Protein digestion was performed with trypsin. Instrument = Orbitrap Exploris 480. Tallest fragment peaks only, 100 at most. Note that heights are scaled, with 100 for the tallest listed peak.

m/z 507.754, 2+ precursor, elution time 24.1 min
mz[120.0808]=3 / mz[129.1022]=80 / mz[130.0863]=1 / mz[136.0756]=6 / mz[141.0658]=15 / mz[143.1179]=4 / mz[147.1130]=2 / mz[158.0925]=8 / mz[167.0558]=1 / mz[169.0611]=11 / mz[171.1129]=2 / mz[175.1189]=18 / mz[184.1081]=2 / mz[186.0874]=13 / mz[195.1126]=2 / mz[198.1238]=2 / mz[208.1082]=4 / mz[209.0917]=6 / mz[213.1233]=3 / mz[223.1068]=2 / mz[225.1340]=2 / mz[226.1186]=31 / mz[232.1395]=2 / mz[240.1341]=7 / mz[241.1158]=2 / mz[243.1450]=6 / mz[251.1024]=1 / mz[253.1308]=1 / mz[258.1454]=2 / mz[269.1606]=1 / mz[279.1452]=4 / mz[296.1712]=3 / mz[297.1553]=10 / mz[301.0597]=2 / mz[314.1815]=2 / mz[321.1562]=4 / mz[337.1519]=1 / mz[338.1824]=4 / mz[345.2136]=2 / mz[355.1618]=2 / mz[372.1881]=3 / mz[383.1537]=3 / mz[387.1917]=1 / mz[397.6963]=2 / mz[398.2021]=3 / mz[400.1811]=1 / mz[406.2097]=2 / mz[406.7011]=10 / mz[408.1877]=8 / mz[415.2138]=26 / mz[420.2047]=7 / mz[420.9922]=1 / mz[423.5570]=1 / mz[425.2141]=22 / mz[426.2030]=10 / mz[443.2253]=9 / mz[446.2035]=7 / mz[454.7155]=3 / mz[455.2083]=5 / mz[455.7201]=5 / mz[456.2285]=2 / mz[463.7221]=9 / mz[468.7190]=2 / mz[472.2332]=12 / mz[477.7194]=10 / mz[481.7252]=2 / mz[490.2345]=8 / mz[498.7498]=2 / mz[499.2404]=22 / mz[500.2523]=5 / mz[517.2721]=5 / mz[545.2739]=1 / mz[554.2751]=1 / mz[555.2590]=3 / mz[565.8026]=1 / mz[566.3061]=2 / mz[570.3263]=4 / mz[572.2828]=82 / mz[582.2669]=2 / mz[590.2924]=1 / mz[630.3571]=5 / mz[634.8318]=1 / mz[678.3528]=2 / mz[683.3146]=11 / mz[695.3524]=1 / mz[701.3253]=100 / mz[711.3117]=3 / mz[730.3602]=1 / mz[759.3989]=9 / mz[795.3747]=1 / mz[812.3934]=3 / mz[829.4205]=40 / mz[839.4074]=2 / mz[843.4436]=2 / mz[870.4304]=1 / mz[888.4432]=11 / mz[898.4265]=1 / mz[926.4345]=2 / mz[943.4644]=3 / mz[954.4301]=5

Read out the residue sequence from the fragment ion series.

Since the precursor at m/z 507.754 has charge 2+, its neutral mass is 1013.493 Da.

y series | from C-terminus | start H2O + H+ (19.018):
y1 175.1189: +156.1011 = R
y2 338.1824: +163.0635 = Y
y3 425.2141: +87.0317 = S
y4 572.2828: +147.0687 = F
y5 701.3253: +129.0425 = E
y6 829.4205: +128.0952 = K
y7 943.4644: +114.0439 = N
From: last y ion; to: whole peptide (MH+); difference: 71.04 = A

b series read N-terminus first; origin at a proton (1.007):
b2 186.0874: +185.0801 = a gap that fits A + N, or G + Q (order open)
b3 314.1815: +128.0941 = K
b4 443.2253: +129.0438 = E
b5 590.2924: +147.0671 = F
Gap from the last b ion to MH+ - H2O: 406.20 = an unread stretch

Peptide matched to the spectrum: ANKEFSYR, computed mass 1013.493 Da.

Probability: 0.99
Peak annotations:
  120.08 imm(F)
  136.08 imm(Y)
  158.09 a2
  169.06 b2-NH3
  175.12 y1
  186.09 b2
  223.11 internal-SY-CO
  240.13 internal-KE-H2O
  243.15 internal-NK
  251.10 internal-SY
  258.15 internal-KE
  296.17 b3-H2O
  297.16 b3-NH3
  314.18 b3
  321.16 y2-NH3
  338.18 y2
  372.19 internal-NKE
  406.21 y6-H2O++
  406.70 y6-NH3++
  408.19 y3-NH3
  415.21 y6++
  425.21 y3
  426.20 b4-NH3
  443.23 b4
  463.72 y7-NH3++
  472.23 y7++
  498.75 precursor-H2O++
  499.24 precursor-NH3++
  554.28 y4-H2O
  555.26 y4-NH3
  572.28 y4
  590.29 b5
  683.31 y5-H2O
  701.33 y5
  812.39 y6-NH3
  829.42 y6
  926.43 y7-NH3
  943.46 y7